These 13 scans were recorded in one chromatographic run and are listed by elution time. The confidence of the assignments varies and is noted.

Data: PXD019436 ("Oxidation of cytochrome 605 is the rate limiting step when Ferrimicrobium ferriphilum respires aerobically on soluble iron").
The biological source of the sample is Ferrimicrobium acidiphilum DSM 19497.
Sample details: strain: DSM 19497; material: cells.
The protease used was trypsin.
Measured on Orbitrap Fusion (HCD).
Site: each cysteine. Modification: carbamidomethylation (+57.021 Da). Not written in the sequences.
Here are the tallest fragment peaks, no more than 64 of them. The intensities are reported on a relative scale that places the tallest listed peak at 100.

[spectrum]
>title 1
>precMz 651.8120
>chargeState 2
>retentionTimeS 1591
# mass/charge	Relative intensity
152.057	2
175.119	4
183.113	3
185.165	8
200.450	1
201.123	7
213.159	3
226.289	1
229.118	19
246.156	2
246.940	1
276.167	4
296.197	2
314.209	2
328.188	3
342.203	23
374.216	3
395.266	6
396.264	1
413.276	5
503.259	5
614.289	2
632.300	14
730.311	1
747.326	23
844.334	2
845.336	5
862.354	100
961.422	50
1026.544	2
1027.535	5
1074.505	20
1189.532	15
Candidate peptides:
  LDLVDDEEQAR: near certain, 99%
Formula: C53H87N15O23
Bonds covered: 10 of 10
Assignments: y1 = 175.119 | y2 = 246.156 | y3 = 374.216 | y4 = 503.259 | y5 = 632.300 | y6 = 747.326 | y7 = 862.354 | y8 = 961.422 | y9 = 1074.505 | y10 = 1189.532 | b2 = 229.118 | b3 = 342.203 | y5-H2O = 614.289 | a2 = 201.123 | a3 = 314.209 | int(LV-CO) = 185.165 | int(LV) = 213.159 | int(DLV) = 328.188

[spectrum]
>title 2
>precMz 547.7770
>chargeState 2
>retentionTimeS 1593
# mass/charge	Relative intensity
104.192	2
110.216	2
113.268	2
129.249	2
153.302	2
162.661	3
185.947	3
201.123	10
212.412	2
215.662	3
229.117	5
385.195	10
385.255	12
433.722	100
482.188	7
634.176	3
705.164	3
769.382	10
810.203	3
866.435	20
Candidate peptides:
  VEPPDGDPLR: very likely, 90%
Formula: C47H75N13O17
Bonds covered: 3 of 9
Assignments: y3 = 385.255 | y7 = 769.382 | y7²⁺ = 385.195 | y8 = 866.435 | y8²⁺ = 433.722 | b2 = 229.117 | a2 = 201.123 | int(PPDGD) = 482.188

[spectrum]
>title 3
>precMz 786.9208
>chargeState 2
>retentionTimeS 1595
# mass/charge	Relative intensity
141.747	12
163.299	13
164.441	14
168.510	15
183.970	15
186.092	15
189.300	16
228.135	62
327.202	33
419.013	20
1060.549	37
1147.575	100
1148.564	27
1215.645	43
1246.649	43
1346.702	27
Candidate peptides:
  VQVVSGGGSSVAEQLR: very likely, 90%
Formula: C65H113N21O24
Bonds covered: 4 of 15
Assignments: y11 = 1060.549 | y12 = 1147.575 | y13 = 1246.649 | b2 = 228.135 | b3 = 327.202

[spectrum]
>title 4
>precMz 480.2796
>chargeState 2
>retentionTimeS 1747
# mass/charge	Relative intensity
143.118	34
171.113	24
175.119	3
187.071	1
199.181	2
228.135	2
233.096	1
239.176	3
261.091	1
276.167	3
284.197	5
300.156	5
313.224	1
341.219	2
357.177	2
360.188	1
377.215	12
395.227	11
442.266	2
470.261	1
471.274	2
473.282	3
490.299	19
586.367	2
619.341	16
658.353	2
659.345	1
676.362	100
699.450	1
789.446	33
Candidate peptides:
  GLIGEITTR: near certain, 99%
Formula: C41H74N12O14
Bonds covered: 7 of 8
Assignments: y1 = 175.119 | y2 = 276.167 | y3 = 377.215 | y4 = 490.299 | y5 = 619.341 | y6 = 676.362 | y7 = 789.446 | y7²⁺ = 395.227 | b2 = 171.113 | b3 = 284.197 | b4 = 341.219 | b5 = 470.261 | y3-NH3 = 360.188 | y6-H2O = 658.353 | a2 = 143.118 | a4 = 313.224 | a5 = 442.266 | prec-H2O²⁺ = 471.274 | int(GE) = 187.071 | int(IGE) = 300.156

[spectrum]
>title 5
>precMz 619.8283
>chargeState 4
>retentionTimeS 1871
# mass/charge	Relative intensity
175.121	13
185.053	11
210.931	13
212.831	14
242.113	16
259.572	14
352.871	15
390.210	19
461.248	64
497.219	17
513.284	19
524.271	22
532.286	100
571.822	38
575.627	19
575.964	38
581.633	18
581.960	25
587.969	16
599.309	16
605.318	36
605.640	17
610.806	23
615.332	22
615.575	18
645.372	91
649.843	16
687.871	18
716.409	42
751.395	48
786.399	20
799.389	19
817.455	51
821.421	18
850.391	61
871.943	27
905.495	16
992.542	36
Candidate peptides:
  EHINVHLTVVSSGQSATALAATNR: very likely, 90%
Formula: C104H174N34O36
Bonds covered: 10 of 23
Assignments: y1 = 175.121 | y3 = 390.210 | y4 = 461.248 | y5 = 532.286 | y6 = 645.372 | y7 = 716.409 | y8 = 817.455 | b10²⁺ = 571.822 | b11²⁺ = 615.332 | b14²⁺ = 751.395 | b9-H2O²⁺ = 513.284 | b12-H2O²⁺ = 649.843 | b15-NH3²⁺ = 786.399 | b16-H2O²⁺ = 821.421 | b17-H2O²⁺ = 871.943 | prec-NH3⁴⁺ = 615.575

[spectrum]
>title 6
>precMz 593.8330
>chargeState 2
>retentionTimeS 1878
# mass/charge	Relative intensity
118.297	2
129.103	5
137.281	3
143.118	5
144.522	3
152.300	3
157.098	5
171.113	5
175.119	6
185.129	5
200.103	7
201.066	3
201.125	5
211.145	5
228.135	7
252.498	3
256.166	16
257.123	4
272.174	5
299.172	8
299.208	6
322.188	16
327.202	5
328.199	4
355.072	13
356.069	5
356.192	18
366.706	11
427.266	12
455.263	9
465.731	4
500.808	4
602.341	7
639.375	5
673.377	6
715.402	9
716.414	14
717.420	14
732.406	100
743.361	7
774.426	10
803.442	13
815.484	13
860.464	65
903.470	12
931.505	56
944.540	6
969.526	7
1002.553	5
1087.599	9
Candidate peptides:
  VGVAGAPVVDFR: near certain, 99%
Formula: C54H87N15O15
Bonds covered: 8 of 11
Assignments: y1 = 175.119 | y2 = 322.188 | y6 = 732.406 | y6²⁺ = 366.706 | y7 = 803.442 | y8 = 860.464 | y9 = 931.505 | y11 = 1087.599 | b2 = 157.098 | b3 = 256.166 | b4 = 327.202 | b6 = 455.263 | a2 = 129.103 | a4 = 299.208 | a6 = 427.266 | int(VA-CO) = 143.118 | int(VA) = 171.113 | int(AGA) = 200.103 | int(GVA) = 228.135 | int(VAGA) = 299.172

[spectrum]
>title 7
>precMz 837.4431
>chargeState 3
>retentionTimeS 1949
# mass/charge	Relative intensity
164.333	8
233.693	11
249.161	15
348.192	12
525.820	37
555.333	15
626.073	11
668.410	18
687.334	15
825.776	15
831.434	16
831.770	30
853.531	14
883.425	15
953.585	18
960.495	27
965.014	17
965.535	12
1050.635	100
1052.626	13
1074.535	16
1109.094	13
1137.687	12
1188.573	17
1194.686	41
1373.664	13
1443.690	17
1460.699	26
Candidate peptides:
  LYAAYHAAVNNQGSPTAILAHTVK: very likely, 90%
Formula: C113H176N32O33
Bonds covered: 11 of 23
Assignments: y5 = 555.333 | y6 = 668.410 | y9 = 953.585 | y10 = 1050.635 | y10²⁺ = 525.820 | y12 = 1194.686 | y19²⁺ = 965.014 | b3 = 348.192 | b9 = 960.495 | b10 = 1074.535 | b11 = 1188.573 | b13 = 1373.664 | b13²⁺ = 687.334 | b14 = 1460.699 | a2 = 249.161 | prec-H2O³⁺ = 831.434 | prec-NH3³⁺ = 831.770

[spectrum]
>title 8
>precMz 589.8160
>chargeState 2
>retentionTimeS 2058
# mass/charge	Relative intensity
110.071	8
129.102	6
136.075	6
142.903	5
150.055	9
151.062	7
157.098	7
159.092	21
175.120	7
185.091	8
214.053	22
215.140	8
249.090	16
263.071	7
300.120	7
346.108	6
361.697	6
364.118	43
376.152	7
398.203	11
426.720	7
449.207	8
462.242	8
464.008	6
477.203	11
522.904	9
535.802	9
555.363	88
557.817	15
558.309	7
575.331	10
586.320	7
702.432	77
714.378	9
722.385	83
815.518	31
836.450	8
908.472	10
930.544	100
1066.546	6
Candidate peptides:
  TM(+15.99)DLFPVIAR: near certain, 99%
Formula: C53H87N13O15S
Bonds covered: 5 of 9
Assignments: y1 = 175.120 | y5 = 555.363 | y6 = 702.432 | y7 = 815.518 | y8 = 930.544 | b2 = 249.090 | b3 = 364.118 | b4 = 477.203 | b2-CH4SO = 185.091 | b3-CH4SO = 300.120 | b3-H2O = 346.108 | a4 = 449.207 | prec-CH4SO²⁺ = 557.817 | int(M(+15.99)D) = 263.071 | int(M(+15.99)DL) = 376.152

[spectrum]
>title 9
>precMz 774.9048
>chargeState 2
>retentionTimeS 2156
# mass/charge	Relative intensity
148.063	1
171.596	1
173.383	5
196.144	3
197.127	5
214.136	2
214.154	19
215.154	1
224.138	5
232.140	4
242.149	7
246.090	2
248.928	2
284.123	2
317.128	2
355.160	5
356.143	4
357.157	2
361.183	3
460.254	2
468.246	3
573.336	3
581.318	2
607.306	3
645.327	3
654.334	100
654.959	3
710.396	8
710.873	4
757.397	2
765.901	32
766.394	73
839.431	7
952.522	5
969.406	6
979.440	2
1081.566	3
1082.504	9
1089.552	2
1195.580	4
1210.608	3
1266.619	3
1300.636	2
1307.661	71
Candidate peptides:
  QIPEELEHLVEGR: near certain, 99%
Formula: C67H109N19O23
Bonds covered: 10 of 12
Assignments: y2 = 232.140 | y3 = 361.183 | y4 = 460.254 | y5 = 573.336 | y6 = 710.396 | y8 = 952.522 | y9 = 1081.566 | y10 = 1210.608 | y11 = 1307.661 | y11²⁺ = 654.334 | y12²⁺ = 710.873 | b2 = 242.149 | b4 = 468.246 | b9 = 1089.552 | y11-H2O²⁺ = 645.327 | b2-H2O = 224.138 | b11-NH3 = 1300.636 | a2 = 214.154 | prec-H2O²⁺ = 765.901 | prec-NH3²⁺ = 766.394 | int(PEE) = 356.143

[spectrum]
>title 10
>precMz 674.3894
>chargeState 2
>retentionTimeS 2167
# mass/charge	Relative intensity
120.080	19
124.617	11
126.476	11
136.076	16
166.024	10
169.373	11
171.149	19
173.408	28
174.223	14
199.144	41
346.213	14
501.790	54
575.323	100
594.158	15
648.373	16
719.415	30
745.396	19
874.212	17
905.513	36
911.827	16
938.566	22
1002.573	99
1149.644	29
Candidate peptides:
  VVFPSVAAAM(+15.99)IVK: very likely, 90%
Formula: C63H106N14O16S
Bonds covered: 5 of 12
Assignments: y6 = 648.373 | y7 = 719.415 | y9 = 905.513 | y10 = 1002.573 | y10²⁺ = 501.790 | y11 = 1149.644 | y11²⁺ = 575.323 | b2 = 199.144 | b3 = 346.213 | y10-CH4SO = 938.566 | a2 = 171.149 | F immonium = 120.080

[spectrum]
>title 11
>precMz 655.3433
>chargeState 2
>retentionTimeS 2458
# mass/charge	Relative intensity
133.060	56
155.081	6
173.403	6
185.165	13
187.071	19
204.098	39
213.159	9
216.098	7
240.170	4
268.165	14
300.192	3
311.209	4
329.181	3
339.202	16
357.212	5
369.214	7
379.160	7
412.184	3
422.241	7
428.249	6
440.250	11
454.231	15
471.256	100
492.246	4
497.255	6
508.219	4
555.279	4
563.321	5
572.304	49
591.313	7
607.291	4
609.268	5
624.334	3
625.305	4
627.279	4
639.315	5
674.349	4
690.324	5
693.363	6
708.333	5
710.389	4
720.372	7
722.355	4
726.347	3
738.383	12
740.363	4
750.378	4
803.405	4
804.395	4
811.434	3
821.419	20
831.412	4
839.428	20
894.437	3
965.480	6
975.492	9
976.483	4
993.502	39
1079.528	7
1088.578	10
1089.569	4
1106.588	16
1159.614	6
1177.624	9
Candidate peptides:
  VLSQYFTPGLAN: near certain, 99%
Formula: C61H92N14O18
Bonds covered: 9 of 11
Assignments: y1 = 133.060 | y2 = 204.098 | y5 = 471.256 | y6 = 572.304 | b2 = 213.159 | b3 = 300.192 | b4 = 428.249 | b5 = 591.313 | b6 = 738.383 | b7 = 839.428 | b9 = 993.502 | b10 = 1106.588 | b11 = 1177.624 | y2-NH3 = 187.071 | y5-NH3 = 454.231 | y6-NH3 = 555.279 | b6-H2O = 720.372 | b7-H2O = 821.419 | b9-H2O = 975.492 | b9-NH3 = 976.483 | b10-H2O = 1088.578 | b10-NH3 = 1089.569 | b11-H2O = 1159.614 | a2 = 185.165 | a5 = 563.321 | a6 = 710.389 | a7 = 811.434 | int(PG) = 155.081 | int(SQ) = 216.098 | int(PGL) = 268.165 | int(LSQ) = 329.181 | int(PGLA) = 339.202 | int(TPGL) = 369.214 | int(SQY) = 379.160 | int(YFT) = 412.184 | int(LSQY) = 492.246

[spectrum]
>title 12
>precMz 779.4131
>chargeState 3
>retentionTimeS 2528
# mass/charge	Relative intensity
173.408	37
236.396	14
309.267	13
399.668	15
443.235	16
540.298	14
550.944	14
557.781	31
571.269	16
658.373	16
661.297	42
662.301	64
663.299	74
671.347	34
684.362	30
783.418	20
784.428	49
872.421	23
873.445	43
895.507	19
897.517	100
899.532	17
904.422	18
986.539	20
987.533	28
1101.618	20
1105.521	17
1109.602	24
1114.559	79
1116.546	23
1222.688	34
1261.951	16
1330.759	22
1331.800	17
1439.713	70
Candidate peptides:
  RSGVDGVIIPDLPIEEVGEWR: very likely, 90%
Formula: C104H166N28O33
Bonds covered: 6 of 20
Assignments: y7 = 904.422 | y9 = 1114.559 | y9²⁺ = 557.781 | y12 = 1439.713 | b7 = 671.347 | b8 = 784.428 | b9 = 897.517 | b11 = 1109.602 | b12 = 1222.688

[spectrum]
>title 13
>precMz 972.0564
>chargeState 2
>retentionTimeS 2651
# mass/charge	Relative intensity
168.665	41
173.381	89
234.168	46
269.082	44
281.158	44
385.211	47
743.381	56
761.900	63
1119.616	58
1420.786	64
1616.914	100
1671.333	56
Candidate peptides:
  VGGLPVSTIVTLTAGESLTK: toss-up, 60%
Assignments: y11 = 1119.616 | y14 = 1420.786 | y16 = 1616.914 | int(PVST) = 385.211